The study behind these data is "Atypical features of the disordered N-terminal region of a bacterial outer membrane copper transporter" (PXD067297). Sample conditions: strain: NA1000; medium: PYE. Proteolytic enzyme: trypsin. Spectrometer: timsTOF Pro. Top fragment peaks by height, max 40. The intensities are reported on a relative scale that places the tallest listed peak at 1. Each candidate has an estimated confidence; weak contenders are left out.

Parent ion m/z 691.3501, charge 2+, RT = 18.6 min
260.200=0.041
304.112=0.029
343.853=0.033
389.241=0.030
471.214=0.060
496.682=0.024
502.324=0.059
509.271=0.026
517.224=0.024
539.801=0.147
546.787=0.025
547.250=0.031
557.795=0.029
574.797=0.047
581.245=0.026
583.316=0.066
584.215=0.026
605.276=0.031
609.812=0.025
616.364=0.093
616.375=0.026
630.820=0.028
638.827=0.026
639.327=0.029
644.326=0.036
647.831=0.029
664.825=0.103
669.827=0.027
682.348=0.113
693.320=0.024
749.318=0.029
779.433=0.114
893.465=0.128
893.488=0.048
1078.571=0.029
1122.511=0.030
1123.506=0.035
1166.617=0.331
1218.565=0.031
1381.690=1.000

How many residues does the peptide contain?
11 residues long.

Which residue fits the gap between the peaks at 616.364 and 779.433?
A gap of 163.069 fits tyrosine (Y), residue mass 163.063.

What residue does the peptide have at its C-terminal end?
Lysine (K)

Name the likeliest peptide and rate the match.
SESK[+57.0215]NYNLELK (prob. 90%)

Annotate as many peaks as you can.
1381.690 precursor, 539.801 y8²⁺, 893.465 y7, 779.433 y6, 682.348 precursor-H2O²⁺, 616.364 y5, 583.316 y9²⁺, 471.214 b4-H2O, 502.324 y4, 574.797 y9-NH3²⁺, 260.200 y2, 1123.506 b9 M+1, 1218.565 b10-NH3, 389.241 y3, 1122.511 b9, 304.112 b3, 639.327 y10-NH3²⁺, 647.831 y10²⁺, 1078.571 y8, 749.318 b6-NH3, 638.827 y10-H2O²⁺

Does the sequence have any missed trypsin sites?
None were missed.

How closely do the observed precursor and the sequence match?
We calculate m/z 691.3515, so the error is -2.1 ppm.